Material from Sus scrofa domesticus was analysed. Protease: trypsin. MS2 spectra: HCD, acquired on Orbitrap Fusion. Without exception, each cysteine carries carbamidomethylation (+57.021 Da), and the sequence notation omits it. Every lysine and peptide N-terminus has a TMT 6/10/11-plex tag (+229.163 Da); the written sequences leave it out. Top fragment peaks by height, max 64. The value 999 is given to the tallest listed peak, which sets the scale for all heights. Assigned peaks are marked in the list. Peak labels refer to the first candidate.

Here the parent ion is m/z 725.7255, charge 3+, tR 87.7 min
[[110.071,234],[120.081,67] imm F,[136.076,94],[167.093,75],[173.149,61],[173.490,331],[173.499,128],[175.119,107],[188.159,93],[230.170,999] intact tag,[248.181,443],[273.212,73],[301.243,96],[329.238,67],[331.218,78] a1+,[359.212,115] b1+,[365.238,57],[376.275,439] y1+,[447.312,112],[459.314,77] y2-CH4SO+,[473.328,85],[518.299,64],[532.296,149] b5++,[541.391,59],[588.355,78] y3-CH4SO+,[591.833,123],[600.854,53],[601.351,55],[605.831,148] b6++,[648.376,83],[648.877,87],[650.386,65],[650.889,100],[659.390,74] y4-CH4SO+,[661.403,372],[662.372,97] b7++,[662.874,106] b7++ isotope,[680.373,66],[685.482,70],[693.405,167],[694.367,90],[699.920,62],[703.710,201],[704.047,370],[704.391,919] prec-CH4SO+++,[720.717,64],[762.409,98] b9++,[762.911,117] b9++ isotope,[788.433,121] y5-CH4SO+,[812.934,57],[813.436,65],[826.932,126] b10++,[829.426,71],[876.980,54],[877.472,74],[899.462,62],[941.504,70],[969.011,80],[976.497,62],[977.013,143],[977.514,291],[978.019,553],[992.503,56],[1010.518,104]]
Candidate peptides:
#1 EMSKEFIEAEM(+15.99)K (90%)
Modifications: oxidation on M11
Explained intensity: 39%
Bond coverage: 7 of 11
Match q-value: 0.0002
Observed mass: 2174.155 Da